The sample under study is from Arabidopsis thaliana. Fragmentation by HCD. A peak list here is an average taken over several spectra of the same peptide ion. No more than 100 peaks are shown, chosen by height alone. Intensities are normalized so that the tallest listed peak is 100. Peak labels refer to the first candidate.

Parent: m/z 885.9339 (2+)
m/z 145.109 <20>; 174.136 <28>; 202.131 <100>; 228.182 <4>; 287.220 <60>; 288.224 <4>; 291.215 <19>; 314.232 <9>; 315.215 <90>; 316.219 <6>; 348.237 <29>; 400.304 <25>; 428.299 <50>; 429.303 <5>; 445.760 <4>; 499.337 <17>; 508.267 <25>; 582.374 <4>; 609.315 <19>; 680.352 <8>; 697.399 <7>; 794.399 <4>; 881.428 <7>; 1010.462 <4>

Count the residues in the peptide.
14 residues in total.

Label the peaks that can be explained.
- cleaved tag, 145.109
- a1, 174.136
- b1, 202.131
- a2, 287.220
- a2+i, 288.224
- y1, 291.215
- b2, 315.215
- b2+i, 316.219
- y2, 348.237
- a3, 400.304
- b3, 428.299
- b3+i, 429.303
- b4, 499.337
- y3, 508.267
- b5-CH4SO, 582.374
- y4, 609.315
- y5, 680.352
- b6-CH4SO, 697.399
- y6, 794.399
- y7, 881.428
- y8, 1010.462

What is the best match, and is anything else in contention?
[+144.1021]-GILAM[+15.9949]DESNATC[+57.0215]GK[+144.1021] (confidence 99%)

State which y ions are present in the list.
y1, y2, y3, y4, y5, y6, y7 and y8.

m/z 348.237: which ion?
The signal at m/z 348.237 is annotated y2: the last 2 residues (GK), charge 1+.